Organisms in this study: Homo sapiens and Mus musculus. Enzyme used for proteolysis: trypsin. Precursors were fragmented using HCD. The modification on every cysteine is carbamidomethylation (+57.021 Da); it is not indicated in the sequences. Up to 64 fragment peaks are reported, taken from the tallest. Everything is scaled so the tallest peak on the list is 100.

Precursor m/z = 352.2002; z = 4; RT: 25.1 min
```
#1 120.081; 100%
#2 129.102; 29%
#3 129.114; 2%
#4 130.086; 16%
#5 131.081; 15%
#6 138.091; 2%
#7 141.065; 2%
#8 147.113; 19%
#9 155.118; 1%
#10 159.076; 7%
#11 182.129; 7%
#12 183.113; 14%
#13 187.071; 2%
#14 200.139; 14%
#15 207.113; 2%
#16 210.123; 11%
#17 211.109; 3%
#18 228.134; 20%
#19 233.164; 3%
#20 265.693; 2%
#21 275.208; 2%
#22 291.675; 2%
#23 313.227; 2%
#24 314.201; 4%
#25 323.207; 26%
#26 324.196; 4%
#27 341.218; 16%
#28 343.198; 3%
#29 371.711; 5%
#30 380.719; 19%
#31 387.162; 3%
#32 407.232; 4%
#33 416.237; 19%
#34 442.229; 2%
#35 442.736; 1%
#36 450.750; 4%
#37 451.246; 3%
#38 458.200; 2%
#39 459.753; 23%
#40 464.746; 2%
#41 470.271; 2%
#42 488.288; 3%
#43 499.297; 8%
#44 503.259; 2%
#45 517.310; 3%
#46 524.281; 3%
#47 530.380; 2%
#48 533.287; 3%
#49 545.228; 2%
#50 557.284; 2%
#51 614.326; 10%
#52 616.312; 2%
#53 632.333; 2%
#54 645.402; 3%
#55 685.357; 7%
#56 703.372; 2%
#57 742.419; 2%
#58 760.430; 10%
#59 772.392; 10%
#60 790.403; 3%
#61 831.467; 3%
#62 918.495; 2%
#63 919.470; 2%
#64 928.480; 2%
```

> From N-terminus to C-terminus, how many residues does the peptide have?
It contains 12 residues.

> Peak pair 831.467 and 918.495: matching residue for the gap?
Measured gap 87.028 versus residue mass 87.032: a match to serine (S).

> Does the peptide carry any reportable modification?
No modification to report.

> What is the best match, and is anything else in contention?
QVLFSADDRVKK
Certainty: 99%

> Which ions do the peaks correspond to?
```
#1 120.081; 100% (imm(F))
#2 129.102; 29% (y1-H2O)
#3 129.114; 2% (imm(R))
#4 130.086; 16% (y1-NH3)
#5 131.081; 15% (internal SA-CO)
#6 138.091; 2% (unassigned)
#7 141.065; 2% (internal SA-H2O)
#8 147.113; 19% (y1)
#9 155.118; 1% (unassigned)
#10 159.076; 7% (internal SA)
#11 182.129; 7% (unassigned)
#12 183.113; 14% (unassigned)
#13 187.071; 2% (internal AD)
#14 200.139; 14% (a2)
#15 207.113; 2% (unassigned)
#16 210.123; 11% (b2-H2O)
#17 211.109; 3% (b2-NH3)
#18 228.134; 20% (b2)
#19 233.164; 3% (unassigned)
#20 265.693; 2% (y4++)
#21 275.208; 2% (y2)
#22 291.675; 2% (unassigned)
#23 313.227; 2% (a3)
#24 314.201; 4% (y5-H2O++)
#25 323.207; 26% (y5++)
#26 324.196; 4% (b3-NH3)
#27 341.218; 16% (b3)
#28 343.198; 3% (unassigned)
#29 371.711; 5% (y6-H2O++)
#30 380.719; 19% (y6++)
#31 387.162; 3% (internal DDR)
#32 407.232; 4% (y7-H2O++)
#33 416.237; 19% (y7++)
#34 442.229; 2% (unassigned)
#35 442.736; 1% (unassigned)
#36 450.750; 4% (y8-H2O++)
#37 451.246; 3% (unassigned)
#38 458.200; 2% (internal ADDR)
#39 459.753; 23% (y8++)
#40 464.746; 2% (unassigned)
#41 470.271; 2% (b4-H2O)
#42 488.288; 3% (b4)
#43 499.297; 8% (internal DRVK)
#44 503.259; 2% (unassigned)
#45 517.310; 3% (unassigned)
#46 524.281; 3% (y9-H2O++)
#47 530.380; 2% (y4)
#48 533.287; 3% (y9++)
#49 545.228; 2% (unassigned)
#50 557.284; 2% (b10-H2O++)
#51 614.326; 10% (unassigned)
#52 616.312; 2% (unassigned)
#53 632.333; 2% (unassigned)
#54 645.402; 3% (y5)
#55 685.357; 7% (unassigned)
#56 703.372; 2% (unassigned)
#57 742.419; 2% (y6-H2O)
#58 760.430; 10% (y6)
#59 772.392; 10% (unassigned)
#60 790.403; 3% (unassigned)
#61 831.467; 3% (y7)
#62 918.495; 2% (y8)
#63 919.470; 2% (unassigned)
#64 928.480; 2% (unassigned)
```

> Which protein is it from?
Fructose-bisphosphate aldolase C (ALDOC, P09972, Homo sapiens), residues 61 to 72 (not unique: other genes encoding it, 1).

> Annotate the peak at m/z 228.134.
mz=228.134; ion=b2; description=the first 2 residues (QV), charge 1+